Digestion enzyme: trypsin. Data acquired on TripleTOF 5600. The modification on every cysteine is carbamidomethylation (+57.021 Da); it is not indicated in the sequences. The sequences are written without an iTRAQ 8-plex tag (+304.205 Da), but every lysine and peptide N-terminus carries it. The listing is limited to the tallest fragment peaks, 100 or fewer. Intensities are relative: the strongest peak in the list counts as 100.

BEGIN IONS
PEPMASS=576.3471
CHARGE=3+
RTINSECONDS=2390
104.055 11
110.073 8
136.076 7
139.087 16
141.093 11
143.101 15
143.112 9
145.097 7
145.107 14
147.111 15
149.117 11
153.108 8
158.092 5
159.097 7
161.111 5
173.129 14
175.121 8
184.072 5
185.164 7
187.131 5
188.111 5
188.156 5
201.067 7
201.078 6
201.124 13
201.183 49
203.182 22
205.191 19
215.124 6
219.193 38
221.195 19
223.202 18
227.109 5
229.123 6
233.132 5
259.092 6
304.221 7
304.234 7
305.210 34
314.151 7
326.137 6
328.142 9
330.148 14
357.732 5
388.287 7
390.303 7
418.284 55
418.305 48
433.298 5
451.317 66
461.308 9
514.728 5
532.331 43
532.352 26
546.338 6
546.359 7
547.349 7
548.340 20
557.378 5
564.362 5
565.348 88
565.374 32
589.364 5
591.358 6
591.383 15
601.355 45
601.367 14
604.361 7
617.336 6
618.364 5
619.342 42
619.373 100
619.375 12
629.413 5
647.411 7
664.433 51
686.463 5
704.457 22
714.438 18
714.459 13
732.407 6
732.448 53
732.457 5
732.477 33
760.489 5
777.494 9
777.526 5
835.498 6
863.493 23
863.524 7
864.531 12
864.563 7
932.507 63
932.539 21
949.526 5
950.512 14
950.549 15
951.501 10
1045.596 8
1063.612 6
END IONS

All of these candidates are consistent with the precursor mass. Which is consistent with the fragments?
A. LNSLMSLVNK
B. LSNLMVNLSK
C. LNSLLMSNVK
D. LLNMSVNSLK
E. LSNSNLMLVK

Select A (LNSLMSLVNK). The number of matched b and y ions is 11 for A, 6 for B, 7 for C, 4 for D and 3 for E.

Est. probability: 99%
Peaks accounted for:
104.06: imm. M
305.21: cleaved tag
390.30: a1+
418.31: b1+
451.32: y1+
532.33: b2+
547.35: y2-H2O+
548.34: y2-NH3+
591.38: a3+
601.37: b3-H2O+
619.37: b3+
647.41: y3-NH3+
664.43: y3+
704.46: a4+
714.44: b4-H2O+
732.46: b4+
760.49: y4-NH3+
777.53: y4+
835.50: a5+
863.49: b5+
864.53: y5+
932.51: b6-H2O+
950.51: b6+
1045.60: b7-H2O+
1063.61: b7+